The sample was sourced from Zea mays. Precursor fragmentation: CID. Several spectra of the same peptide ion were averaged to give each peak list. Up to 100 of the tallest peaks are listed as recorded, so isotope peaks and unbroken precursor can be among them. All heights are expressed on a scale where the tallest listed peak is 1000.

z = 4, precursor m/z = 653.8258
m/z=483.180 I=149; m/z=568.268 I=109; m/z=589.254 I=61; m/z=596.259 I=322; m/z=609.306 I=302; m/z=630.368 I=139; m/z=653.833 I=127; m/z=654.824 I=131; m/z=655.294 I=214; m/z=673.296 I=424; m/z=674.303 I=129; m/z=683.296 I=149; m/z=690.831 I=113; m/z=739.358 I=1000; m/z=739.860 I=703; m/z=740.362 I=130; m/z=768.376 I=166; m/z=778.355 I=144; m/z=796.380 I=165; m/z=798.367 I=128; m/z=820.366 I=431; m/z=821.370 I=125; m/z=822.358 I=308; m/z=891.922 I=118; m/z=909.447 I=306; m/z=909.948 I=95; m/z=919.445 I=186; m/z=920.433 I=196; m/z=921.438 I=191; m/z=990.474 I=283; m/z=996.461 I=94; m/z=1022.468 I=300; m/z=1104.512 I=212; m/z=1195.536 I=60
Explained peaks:
y5 673.296
y6 +F 820.366
y7 +V 919.445
y8 +A 990.474
y9 +N 1104.512
y10++ +L 609.306
y11++ +Y 690.831
y12++ +P 739.358
b6 683.296
b7 +L 796.380
b9 +PE 1022.468
b10++ +L 568.268
b7-H2O 778.355
a6 655.294
a7 768.376
internal TEDH 483.180
y5 isotope 674.303
y12++ isotope 739.860
y12++ 2nd isotope 740.362
y6 isotope 821.370
y7 isotope 920.433
y7 2nd isotope 921.438
Match: TVTEDHLPELPYLNAVFHETMR
Reliability: 99%
Bond coverage: 11 of 21; Stretches of unproven order: T1-H6, P8-E9, H18-R22